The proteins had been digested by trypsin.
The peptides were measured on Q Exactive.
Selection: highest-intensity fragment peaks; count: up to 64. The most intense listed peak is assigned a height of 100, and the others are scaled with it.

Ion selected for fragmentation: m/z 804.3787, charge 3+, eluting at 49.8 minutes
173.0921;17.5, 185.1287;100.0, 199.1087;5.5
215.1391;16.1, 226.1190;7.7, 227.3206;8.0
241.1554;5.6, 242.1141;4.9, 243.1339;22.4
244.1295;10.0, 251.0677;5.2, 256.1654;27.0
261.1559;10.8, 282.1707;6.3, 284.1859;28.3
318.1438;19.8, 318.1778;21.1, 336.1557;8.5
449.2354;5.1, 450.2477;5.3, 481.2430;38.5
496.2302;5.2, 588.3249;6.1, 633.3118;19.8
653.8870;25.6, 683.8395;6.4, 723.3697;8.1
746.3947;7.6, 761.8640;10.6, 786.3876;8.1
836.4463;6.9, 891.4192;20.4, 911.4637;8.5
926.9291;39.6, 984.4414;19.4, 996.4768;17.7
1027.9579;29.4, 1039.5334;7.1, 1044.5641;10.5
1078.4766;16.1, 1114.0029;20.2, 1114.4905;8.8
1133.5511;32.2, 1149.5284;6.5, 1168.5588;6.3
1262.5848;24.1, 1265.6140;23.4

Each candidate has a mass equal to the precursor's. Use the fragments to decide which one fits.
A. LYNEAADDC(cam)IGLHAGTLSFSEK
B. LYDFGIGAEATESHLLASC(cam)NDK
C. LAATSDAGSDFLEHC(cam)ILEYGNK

LAATSDAGSDFLEHC(cam)ILEYGNK, listed as C. b and y ions that find a matching peak: 1 for A, 1 for B and 18 for C.

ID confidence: almost certain, 99%
Peak annotations: int(AT) (173.09); b2 (185.13); int(LE-CO) (215.14); int(LE) (243.13); y2-NH3 (244.13); b3 (256.17); y2 (261.16); y3 (318.18); y4 (481.24); y6 (723.37); y12 2+ (761.86); y7 (836.45); y15 2+ (891.42); y16 2+ (926.93); y17 2+ (984.44); y8 (996.48); y18 2+ (1027.96); y19 2+ (1078.48); y20 2+ (1114.00); y9 (1133.55); b12 (1149.53); y10 (1262.58)